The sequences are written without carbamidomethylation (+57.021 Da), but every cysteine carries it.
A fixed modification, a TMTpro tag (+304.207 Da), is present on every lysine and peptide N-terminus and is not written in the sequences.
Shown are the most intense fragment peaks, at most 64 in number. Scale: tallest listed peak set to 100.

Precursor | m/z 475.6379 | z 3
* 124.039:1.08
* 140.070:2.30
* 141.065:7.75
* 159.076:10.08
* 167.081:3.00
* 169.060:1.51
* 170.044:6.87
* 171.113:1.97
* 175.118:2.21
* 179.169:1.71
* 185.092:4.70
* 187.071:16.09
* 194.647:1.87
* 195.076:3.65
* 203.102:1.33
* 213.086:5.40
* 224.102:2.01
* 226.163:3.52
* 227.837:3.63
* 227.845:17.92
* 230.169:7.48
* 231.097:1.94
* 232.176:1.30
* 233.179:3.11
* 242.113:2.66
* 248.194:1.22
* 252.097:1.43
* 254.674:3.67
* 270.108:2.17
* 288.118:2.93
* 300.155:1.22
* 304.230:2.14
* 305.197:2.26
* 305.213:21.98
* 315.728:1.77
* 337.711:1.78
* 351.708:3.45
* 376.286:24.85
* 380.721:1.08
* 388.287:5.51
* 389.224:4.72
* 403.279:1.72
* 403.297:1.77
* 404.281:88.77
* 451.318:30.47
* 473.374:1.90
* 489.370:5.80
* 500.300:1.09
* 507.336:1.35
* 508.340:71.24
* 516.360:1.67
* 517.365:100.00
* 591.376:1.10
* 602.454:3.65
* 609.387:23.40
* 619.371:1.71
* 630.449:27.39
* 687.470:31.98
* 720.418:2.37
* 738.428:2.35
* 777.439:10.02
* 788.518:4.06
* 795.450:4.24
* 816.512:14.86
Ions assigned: y1 +K at 451.318, y1++ at 226.163, y2 +G at 508.340, y2++ at 254.674, y3 +T at 609.387, y3++ at 305.197, y4 +E at 738.428, y5 +G at 795.450, b1 +V at 404.281, b2 +L at 517.365, b3 +L at 630.449, b4 +G at 687.470, b5 +E at 816.512, y3-H2O at 591.376, y4-H2O at 720.418, y5-H2O at 777.439, y5-H2O++ at 389.224, a1 at 376.286, a2 at 489.370, a3 at 602.454, a5 at 788.518, int TG-H2O at 141.065, int TG at 159.076, int GE-H2O at 169.060, int LG at 171.113, int GE at 187.071, int ET-CO at 203.102, int ET-H2O at 213.086, int ET at 231.097, int GET-H2O at 270.108, int GET at 288.118, int LGE at 300.155, cleaved tag at 305.213
Rank 1: VLLGETGK, almost certain, 99%
Mods: only the fixed ones | Calculated mass: 1423.8896 Da | Intensity explained: 85% | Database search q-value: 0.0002 | Protein: Small ribosomal subunit protein uS17 (RPS11, P62280)

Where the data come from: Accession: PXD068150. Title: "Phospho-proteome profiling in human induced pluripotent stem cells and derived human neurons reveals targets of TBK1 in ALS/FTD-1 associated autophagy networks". The sample under study is from Homo sapiens. The sample: method: TMTpro 18-plex, Orbitrap HCD MS2. Proteins were proteolysed with trypsin. Fragmentation used: HCD.